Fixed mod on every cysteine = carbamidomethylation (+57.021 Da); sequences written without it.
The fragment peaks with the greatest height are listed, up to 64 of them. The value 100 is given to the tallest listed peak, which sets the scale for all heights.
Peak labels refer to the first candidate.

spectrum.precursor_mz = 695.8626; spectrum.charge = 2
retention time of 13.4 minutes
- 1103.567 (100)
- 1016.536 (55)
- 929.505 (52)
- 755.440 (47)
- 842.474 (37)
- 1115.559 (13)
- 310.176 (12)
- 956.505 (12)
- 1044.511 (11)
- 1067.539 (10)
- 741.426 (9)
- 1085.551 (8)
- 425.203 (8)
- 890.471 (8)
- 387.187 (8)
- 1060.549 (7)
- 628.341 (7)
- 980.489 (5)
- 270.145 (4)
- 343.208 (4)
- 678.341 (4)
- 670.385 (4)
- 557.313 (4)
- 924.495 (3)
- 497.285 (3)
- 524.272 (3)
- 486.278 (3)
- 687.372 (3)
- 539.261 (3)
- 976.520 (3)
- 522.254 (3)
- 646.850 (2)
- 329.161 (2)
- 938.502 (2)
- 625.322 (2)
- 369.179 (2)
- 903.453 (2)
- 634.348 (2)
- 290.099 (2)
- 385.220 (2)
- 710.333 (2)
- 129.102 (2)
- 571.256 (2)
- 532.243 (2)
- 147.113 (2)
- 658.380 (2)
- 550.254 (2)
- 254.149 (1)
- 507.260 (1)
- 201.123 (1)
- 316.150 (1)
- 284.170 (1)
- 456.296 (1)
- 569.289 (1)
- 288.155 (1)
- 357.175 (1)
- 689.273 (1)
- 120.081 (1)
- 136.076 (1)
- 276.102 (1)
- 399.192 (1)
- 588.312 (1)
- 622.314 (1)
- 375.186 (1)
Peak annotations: y3 at 343.208, y4 at 456.296, y7 at 755.440, y8 at 842.474, y9 at 929.505, y10 at 1016.536, y11 at 1103.567, b3 at 288.155, b4 at 375.186, y11-H2O at 1085.551, b3-H2O at 270.145, b4-H2O at 357.175, internal SI at 201.123, internal SPTT at 387.187
Matches:
  SSISSSSPTTIAPR - confident
Formula: C57H99N17O23
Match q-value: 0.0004
Protein: Uncharacterized protein (PPAR00522_LOCUS19758, A0A6U0YMX1)

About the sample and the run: Organism(s): Polytomella sp. SAG 198.80. Proteolysis: trypsin. Instrument: Q Exactive HF.